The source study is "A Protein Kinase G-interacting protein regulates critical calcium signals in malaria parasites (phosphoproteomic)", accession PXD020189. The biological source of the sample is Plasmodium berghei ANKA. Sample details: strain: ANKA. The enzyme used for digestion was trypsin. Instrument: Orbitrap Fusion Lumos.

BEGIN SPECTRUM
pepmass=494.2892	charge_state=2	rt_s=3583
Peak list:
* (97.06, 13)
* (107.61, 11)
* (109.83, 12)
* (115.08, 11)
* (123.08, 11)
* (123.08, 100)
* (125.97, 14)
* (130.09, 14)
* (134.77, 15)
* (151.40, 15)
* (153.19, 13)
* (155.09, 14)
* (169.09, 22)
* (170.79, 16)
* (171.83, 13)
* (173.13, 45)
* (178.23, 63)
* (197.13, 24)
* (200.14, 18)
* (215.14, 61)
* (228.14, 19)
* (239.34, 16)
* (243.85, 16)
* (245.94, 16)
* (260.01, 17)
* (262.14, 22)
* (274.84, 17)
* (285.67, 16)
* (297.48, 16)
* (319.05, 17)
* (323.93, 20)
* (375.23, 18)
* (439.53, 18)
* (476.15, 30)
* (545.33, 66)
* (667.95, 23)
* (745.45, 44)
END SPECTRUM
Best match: EISIGILDK
ID confidence: confident
Mods: none | Formula: C44H78N10O15 | Error: -1.0 ppm | Share of listed intensity explained: 25% | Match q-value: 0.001 | Source protein: Dynein heavy chain, putative (PBANKA_0416100, A0A509AED0) | Residues: 5447-5455 | Taxon: Plasmodium berghei | Neutral mass: 986.564 Da | Residues the ladder does not order: E1-I2, S3-I4, G5-I6, D8-K9
Annotation:
545.33,y5
215.14,a2
745.45,y7
262.14,y2
375.23,y3
130.09,y1-17